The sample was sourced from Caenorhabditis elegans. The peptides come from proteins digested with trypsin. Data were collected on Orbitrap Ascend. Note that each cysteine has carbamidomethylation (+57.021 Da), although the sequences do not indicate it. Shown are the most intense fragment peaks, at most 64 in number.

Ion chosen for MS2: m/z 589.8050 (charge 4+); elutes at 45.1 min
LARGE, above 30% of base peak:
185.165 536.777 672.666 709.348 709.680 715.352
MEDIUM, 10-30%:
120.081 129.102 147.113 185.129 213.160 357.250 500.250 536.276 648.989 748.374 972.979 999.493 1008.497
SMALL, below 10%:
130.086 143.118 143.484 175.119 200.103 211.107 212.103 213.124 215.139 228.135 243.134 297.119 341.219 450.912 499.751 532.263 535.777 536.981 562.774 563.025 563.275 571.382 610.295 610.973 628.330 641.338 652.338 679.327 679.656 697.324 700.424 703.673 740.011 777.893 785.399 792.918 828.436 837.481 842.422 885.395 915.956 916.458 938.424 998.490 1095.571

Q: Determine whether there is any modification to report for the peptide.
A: None to report.

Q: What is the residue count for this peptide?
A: 20 residues.

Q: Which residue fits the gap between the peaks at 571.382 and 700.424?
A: The difference is 129.042, which corresponds to glutamate (E), residue mass 129.043.

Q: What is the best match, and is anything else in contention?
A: IVQANFNCKSVEEHETLPLK (prob. 99%)

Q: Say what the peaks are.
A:
120.08	F immonium
129.10	y1-H2O
130.09	y1-NH3
147.11	y1
185.17	a2
200.10	int(QA)
213.16	b2
215.14	int(TL)
228.14	int(VQ)
341.22	b3
357.25	y3
571.38	y5
610.97	y15+++
641.34	y11++
648.99	y16+++
672.67	y17+++
700.42	y6
715.35	y18+++
748.37	y19+++
785.40	y13++
837.48	y7
842.42	y14++
915.96	y15++
916.46	y15++ isotope
972.98	y16++
999.49	y17-H2O++
1008.50	y17++
1095.57	y9

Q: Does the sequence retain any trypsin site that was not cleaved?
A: The chain stayed uncut after K9, which makes 1.

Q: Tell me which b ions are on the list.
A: b2 and b3.

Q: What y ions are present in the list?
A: y1, y3, y5, y6, y7, y9, y11, y13, y14, y15, y16, y17, y18 and y19.